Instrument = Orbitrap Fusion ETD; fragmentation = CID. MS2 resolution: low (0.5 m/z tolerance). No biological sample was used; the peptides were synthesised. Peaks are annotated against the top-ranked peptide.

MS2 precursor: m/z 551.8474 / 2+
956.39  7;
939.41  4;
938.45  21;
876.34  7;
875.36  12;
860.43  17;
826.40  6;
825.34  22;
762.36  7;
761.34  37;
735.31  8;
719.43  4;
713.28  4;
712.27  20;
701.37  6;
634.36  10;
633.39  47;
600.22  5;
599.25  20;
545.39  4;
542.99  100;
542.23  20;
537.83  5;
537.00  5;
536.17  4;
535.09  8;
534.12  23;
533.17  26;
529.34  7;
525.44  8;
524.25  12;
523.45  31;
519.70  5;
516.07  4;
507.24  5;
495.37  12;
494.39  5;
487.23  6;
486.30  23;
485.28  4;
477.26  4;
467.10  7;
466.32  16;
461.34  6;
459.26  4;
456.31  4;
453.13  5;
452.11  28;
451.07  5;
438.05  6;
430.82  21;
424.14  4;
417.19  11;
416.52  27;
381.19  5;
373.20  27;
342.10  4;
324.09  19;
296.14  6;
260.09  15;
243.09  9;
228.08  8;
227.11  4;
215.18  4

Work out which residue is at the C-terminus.
The residue is lysine (K).

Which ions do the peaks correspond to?
a(2) (215.18); b(2) (243.09); y(2) (260.09); b(3)-18 (324.09); b(3) (342.10); y(3) (373.20); y(6)^2 (381.19); y(7)^2 (430.82); b(4)-18 (452.11); y(4) (486.30); precursor-18^2 (542.99); b(5)-18 (599.25); y(5) (633.39); y(5) M+1 (634.36); b(6)-18 (712.27); y(6) (761.34); y(6) M+1 (762.36); b(7)-18 (825.34); y(7) (860.43); b(8)-18 (938.45)

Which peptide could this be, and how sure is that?
ELVQFLLLK
Posterior probability: 98%
Other candidates: none close